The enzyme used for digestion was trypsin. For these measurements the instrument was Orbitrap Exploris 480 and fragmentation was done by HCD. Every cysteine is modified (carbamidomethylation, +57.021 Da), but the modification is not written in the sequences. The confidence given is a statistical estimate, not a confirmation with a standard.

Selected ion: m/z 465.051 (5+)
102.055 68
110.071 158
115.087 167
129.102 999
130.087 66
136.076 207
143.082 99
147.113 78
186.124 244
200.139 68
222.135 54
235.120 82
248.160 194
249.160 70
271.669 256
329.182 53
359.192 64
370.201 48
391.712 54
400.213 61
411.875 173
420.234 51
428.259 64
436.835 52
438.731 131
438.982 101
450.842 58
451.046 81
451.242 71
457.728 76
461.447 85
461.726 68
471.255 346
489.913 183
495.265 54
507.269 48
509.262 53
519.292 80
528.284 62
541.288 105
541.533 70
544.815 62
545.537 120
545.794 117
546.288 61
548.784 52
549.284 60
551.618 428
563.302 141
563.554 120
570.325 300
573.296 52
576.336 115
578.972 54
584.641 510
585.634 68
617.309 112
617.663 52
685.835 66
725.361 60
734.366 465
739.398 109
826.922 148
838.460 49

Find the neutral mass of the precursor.
The m/z less the proton mass (1.00728), all multiplied by 5, is 2320.219 Da.

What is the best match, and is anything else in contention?
AAKEAVVGKPHHEEVYAKETK (99%)

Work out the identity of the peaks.
mz,ion
102.055,imm E
110.071,imm H
115.087,a2
129.102,y1-H2O
130.087,y1-NH3
136.076,imm Y
143.082,b2
147.113,y1
186.124,int(GK)
200.139,int(AK)
235.120,int(PH)
248.160,y2
329.182,int(AKE)
359.192,y3-H2O
370.201,y6++
411.875,y10+++
420.234,int(GKPH)
450.842,y20^5
451.046,y20^5 isotope
451.242,y20^5 2nd isotope
461.447,precursor-H2O^5
471.255,b5
489.913,y12+++
495.265,b14+++
528.284,b15+++
544.815,b11++
548.784,y9++
549.284,y9++ isotope
551.618,y14+++
570.325,b6
576.336,y5
584.641,y15+++
617.309,y10++
617.663,y16+++
685.835,y11++
725.361,y12-H2O++
734.366,y12++
739.398,y6
826.922,y14++
838.460,y7